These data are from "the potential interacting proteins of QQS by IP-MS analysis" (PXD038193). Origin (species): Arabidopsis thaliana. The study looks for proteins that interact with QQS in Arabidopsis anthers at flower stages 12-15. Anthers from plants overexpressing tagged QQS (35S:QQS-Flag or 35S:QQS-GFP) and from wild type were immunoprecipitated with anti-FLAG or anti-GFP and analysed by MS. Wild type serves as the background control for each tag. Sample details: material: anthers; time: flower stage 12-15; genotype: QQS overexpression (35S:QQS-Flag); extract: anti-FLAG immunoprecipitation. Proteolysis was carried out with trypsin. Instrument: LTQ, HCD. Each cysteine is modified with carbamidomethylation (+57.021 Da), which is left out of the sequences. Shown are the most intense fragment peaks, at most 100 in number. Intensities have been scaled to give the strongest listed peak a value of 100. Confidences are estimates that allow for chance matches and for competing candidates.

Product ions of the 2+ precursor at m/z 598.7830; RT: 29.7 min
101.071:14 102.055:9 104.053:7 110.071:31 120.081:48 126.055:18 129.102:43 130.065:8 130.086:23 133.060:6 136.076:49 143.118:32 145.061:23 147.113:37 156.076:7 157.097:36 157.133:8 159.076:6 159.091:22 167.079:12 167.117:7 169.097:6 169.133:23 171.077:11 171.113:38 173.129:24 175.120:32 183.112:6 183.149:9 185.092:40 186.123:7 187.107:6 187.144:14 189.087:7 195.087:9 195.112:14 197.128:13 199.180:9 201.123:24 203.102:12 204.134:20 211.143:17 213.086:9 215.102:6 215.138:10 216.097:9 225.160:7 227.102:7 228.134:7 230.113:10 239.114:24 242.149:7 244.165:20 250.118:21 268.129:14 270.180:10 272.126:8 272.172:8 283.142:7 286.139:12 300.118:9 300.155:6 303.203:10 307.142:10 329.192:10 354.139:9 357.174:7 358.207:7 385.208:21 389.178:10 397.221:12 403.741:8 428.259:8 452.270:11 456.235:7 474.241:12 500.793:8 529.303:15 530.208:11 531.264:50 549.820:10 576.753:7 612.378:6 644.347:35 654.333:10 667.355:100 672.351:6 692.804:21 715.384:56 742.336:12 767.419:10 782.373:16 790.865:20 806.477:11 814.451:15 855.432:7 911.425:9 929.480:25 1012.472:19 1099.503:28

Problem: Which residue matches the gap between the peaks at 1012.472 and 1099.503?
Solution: The observed gap, 87.031, agrees with the residue mass of serine (S), 87.032.

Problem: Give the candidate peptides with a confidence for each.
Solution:
1. PSTEDPFFTR (99%)

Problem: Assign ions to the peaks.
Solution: 102.055 -> immonium E; 120.081 -> immonium F; 157.097 -> a2; 167.079 -> b2-H2O; 175.120 -> y1; 185.092 -> b2; 268.129 -> b3-H2O; 286.139 -> b3; 530.208 -> b5; 667.355 -> y5; 911.425 -> y7; 1012.472 -> y8; 1099.503 -> y9

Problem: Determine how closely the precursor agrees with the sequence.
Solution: The expected m/z is 598.7828, making the error +0.4 ppm.

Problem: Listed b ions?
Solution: b2, b3 and b5.

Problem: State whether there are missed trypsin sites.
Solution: None.

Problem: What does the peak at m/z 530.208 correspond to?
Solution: Ion: b5. m/z: 530.208. Corresponds to the first 5 residues (PSTED), charge 1+.